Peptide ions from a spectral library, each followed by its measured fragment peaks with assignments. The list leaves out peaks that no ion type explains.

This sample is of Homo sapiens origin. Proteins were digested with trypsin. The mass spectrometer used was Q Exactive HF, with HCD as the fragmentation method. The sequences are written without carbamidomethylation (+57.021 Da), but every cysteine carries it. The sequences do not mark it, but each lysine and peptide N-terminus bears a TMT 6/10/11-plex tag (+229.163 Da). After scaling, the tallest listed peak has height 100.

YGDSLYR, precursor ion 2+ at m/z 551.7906
112.087	11	immonium R-NH3
136.076	100	immonium Y
158.092	25	y1-NH3+
173.128	6	internal SL-CO
175.119	73	y1+
201.123	5	internal SL
230.170	47	cleaved tag
260.087	7	internal GDS
321.155	25	y2-NH3+
327.166	5	y5++
338.182	7	y2+
365.238	8	a1+
393.233	11	b1+
450.255	7	b2+
520.287	4	y4-H2O+
538.298	65	y4+
565.282	84	b3+
624.319	12	a4+
634.304	11	b4-H2O+
652.314	66	b4+
710.346	9	y6+
737.402	25	a5+
747.386	5	b5-H2O+
765.398	15	b5+
Confidence in the match: 99%

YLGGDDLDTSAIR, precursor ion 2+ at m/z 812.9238
136.076	9	immonium Y
157.133	6	internal AI-CO
158.092	10	y1-NH3+
175.119	48	y1+
185.127	6	internal AI
230.170	100	cleaved tag
242.114	7	internal TSA-H2O
260.124	5	internal TSA
271.176	11	y2-NH3+
288.203	5	y2+
345.104	6	internal GGDD
365.239	31	a1+
393.233	44	b1+
446.271	5	y4+
478.322	7	a2+
506.318	19	b2+
529.309	6	y5-H2O+
547.320	71	y5+
563.339	8	b3+
735.387	15	b5+
775.430	30	y7+
850.414	55	b6+
890.457	18	y8+
963.499	9	b7+
1078.525	24	b8+
1119.527	13	y11+
1232.612	10	y12+
Confidence in the match: 99%

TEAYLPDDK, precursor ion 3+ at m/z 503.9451
136.076	81	immonium Y
185.092	10	internal PD-CO
213.087	11	internal PD
230.170	58	cleaved tag
231.061	5	internal DD
331.217	10	b1+
352.195	11	y4++
376.275	61	y1+
432.265	8	a2+
460.260	64	b2+
491.302	36	y2+
531.297	100	b3+
606.330	49	y3+
666.366	35	a4+
694.361	54	b4+
703.383	29	y4+
Confidence in the match: 99%

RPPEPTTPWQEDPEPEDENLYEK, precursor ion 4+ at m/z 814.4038
136.076	24	immonium Y
199.108	34	internal PT
227.102	48	internal PE
230.170	38	cleaved tag
245.077	12	internal ED
256.144	9	internal PW-CO
284.139	13	internal PW
342.129	42	internal EDP
376.276	64	y1+
386.271	28	b1+
412.198	10	internal PWQ
471.172	20	internal EDPE
487.308	14	y2-H2O+
495.782	9	b7-H2O++
504.787	25	b7++
505.318	78	y2+
585.215	16	internal PEDEN
646.353	21	b9++
656.267	14	internal PWQED
668.381	100	y3+
692.393	9	b4-NH3+
698.299	9	internal PEDENL
709.419	19	b4+
710.382	27	b10++
774.904	15	b11++
781.465	19	y4+
823.412	9	b12-H2O++
832.417	98	b12++
895.508	12	y5+
945.465	16	b14++
980.573	11	a7+
1008.568	13	b7+
Confidence in the match: 99%